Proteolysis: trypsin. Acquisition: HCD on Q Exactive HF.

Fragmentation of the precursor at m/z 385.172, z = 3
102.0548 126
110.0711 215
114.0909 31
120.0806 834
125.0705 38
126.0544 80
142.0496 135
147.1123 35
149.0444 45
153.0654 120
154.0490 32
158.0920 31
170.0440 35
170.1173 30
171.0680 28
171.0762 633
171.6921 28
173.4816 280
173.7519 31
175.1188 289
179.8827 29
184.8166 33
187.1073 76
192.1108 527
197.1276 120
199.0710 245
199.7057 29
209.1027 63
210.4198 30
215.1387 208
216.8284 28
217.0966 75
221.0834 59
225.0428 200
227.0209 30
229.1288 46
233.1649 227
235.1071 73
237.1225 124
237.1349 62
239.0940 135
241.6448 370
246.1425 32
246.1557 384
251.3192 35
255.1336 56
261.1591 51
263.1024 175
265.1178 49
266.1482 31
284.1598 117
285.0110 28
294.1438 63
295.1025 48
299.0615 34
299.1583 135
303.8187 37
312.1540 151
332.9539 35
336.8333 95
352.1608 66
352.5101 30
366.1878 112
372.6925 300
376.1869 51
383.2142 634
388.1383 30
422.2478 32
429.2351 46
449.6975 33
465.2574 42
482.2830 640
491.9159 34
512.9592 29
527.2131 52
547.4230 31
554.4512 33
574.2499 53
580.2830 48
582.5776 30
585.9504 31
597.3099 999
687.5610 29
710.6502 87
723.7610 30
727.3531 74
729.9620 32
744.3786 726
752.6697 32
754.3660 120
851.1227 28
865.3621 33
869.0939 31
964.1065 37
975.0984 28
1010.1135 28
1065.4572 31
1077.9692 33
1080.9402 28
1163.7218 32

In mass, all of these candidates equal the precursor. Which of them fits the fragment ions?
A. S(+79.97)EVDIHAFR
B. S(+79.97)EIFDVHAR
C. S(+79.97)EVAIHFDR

Option B. Matched b and y ions by option: 2 for A, 11 for B and 2 for C.

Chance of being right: 99%
Annotated peaks:
y5 597.3099
imm. F 120.0806
y6 744.3786
y4 482.2830
y3 383.2142
y3^2+ 192.1108
y2 246.1557
y4^2+ 241.6448
y6^2+ 372.6925
y1 175.1188
b2-98 199.0710
int. IF-28 233.1649
imm. H 110.0711
int. FD 263.1024
b3-98 312.1540
y5^2+ 299.1583
imm. E 102.0548
y3-17 366.1878
y6-17 727.3531
int. FD-28 235.1071
int. DVH 352.1608
int. HA 209.1027
int. VH 237.1349
b5-98 574.2499
int. IFD 376.1869
int. IF 261.1591
y5-17 580.2830
y7^2+ 429.2351
y2-17 229.1288
y4-17 465.2574
y1-17 158.0920
prec-98^3+ 352.5101